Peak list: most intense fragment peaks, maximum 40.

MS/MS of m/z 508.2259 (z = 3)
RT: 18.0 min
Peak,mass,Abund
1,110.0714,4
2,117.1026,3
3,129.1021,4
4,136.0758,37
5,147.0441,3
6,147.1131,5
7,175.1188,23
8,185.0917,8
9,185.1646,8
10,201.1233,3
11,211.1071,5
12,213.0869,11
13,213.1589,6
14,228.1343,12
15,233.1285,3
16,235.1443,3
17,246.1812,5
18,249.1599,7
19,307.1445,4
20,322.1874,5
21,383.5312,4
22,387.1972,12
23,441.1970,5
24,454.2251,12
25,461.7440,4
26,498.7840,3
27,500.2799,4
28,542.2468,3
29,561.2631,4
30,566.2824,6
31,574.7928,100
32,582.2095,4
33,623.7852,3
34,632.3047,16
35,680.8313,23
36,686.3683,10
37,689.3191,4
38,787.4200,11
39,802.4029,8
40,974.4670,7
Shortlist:
#1 LYVEGEHC[Carbamidomethyl]DIC[Carbamidomethyl]K (confidence 60%)
#2 none of these (confidence 40%)
Precursor neutral mass: 1521.656 Da
Annotated peaks: 110.0714 = imm H | 129.1021 = y_1-H2O | 136.0758 = imm Y | 147.1131 = y_1 | 249.1599 = a_2 | 307.1445 = y_2

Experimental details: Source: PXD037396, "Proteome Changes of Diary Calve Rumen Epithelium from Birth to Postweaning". Source species: Bos taurus. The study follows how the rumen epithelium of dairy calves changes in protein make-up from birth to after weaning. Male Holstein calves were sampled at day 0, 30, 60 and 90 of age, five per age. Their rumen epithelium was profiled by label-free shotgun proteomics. Experimental condition: strain: Holstein; material: rumen epithelium. The proteins underwent trypsin digestion. Acquisition details: instrument Q Exactive HF, fragmentation HCD.